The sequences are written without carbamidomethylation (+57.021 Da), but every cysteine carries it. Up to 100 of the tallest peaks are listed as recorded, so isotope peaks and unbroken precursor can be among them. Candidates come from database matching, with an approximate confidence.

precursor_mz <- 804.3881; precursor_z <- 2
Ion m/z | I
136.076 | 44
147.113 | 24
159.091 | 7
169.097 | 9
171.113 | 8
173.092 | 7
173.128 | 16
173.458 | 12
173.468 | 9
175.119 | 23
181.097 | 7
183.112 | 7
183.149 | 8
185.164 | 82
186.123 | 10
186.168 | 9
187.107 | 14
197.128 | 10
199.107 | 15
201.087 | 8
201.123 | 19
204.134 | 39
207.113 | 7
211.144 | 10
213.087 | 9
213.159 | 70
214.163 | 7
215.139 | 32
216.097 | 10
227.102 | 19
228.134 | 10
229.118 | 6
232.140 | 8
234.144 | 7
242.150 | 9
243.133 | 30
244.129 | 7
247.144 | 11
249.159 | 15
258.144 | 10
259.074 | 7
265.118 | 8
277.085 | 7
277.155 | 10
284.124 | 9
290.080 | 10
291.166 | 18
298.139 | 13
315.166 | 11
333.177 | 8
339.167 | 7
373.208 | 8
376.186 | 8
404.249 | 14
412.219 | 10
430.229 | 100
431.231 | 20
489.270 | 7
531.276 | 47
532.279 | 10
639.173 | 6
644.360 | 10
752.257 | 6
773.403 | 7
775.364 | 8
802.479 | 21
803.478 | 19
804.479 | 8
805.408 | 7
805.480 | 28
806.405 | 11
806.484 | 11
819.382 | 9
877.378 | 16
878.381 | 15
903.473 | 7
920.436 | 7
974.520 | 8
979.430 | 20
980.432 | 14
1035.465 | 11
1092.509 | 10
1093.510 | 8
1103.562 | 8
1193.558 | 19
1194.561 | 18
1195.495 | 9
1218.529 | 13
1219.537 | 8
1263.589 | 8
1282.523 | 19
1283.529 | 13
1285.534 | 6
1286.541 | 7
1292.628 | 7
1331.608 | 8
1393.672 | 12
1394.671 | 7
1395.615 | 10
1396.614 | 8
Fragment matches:
mz,ion
147.113,y1 +K
204.134,y2 +G
333.177,y3 +E
430.229,y4 +P
531.276,y5 +T
644.360,y6 +I
773.403,y7 +E
920.436,y8 +M(+15.99)
1035.465,y9 +D
1195.495,y10 +C
1282.523,y11 +S
1395.615,y12 +L
213.159,b2 +LV
186.123,y2-H2O
187.107,y2-NH3
315.166,y3-H2O
412.219,y4-H2O
1218.529,y11-CH4SO
1331.608,y12-CH4SO
185.164,a2
284.124,int(PEG)
186.168,a2+i
214.163,b2+i
431.231,y4+i
532.279,y5+i
1219.537,y11-CH4SO+i
1283.529,y11+i
1396.614,y12+i
Sequence: LVLSCDM(+15.99)EITPEGK
Certainty: confident, 99%
Modified residues: oxidation on M7; Monoisotopic mass: 1606.7582 Da; Share of listed intensity explained: 41%; Backbone bonds with an ion: 12 of 13; Measured neutral mass: 1606.762 Da; Residues the ladder does not order: L1-V2

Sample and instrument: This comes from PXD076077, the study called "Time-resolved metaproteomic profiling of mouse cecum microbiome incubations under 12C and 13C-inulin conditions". Proteins were proteolysed with trypsin. The fragmentation method was HCD, and the measurements were made on Orbitrap Fusion.